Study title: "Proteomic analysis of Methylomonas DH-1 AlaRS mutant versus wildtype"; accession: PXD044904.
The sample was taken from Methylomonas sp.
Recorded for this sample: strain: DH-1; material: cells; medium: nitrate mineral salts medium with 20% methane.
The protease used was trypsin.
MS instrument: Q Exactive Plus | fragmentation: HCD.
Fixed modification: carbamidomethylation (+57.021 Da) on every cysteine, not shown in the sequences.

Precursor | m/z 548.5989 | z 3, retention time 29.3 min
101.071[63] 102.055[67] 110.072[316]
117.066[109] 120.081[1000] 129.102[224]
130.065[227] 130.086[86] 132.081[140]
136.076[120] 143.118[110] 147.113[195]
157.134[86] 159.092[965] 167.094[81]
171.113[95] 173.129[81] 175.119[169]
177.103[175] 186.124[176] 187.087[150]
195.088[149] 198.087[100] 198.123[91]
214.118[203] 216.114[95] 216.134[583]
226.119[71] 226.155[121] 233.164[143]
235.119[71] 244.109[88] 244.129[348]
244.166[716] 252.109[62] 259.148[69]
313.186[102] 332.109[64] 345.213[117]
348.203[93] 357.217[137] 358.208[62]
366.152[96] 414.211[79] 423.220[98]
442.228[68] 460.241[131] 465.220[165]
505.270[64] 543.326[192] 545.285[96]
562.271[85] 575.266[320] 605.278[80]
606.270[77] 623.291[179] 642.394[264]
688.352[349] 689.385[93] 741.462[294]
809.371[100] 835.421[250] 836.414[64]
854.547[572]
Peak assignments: 120.08 Imm-F; 159.09 Imm-W; 244.17 y2; 688.35 y6; 575.27 y5; 110.07 Imm-H; 835.42 y7; 129.10 y1-H2O; 214.12 internal-NV; 147.11 y1; 623.29 b7; 186.12 internal-NV-CO; 465.22 b5; 195.09 b2; 460.24 y4; 226.16 y2-H2O; 345.21 y3; 809.37 b8; 366.15 b4; 216.11 internal-GW-CO; 244.11 internal-GW; 130.09 y1-NH3; 167.09 a2; 605.28 b7-H2O; 442.23 y4-H2O; 332.11 internal-DDT; 252.11 b3
Candidate sequences: {"GHGNVTGWFLDDTPK": "99%"}
Modifications: none
Calculated mass: 1642.7740 Da
Explained intensity: 54%
Bond coverage: 12 of 14
Residues the ladder does not order: G1-H2, T6-G7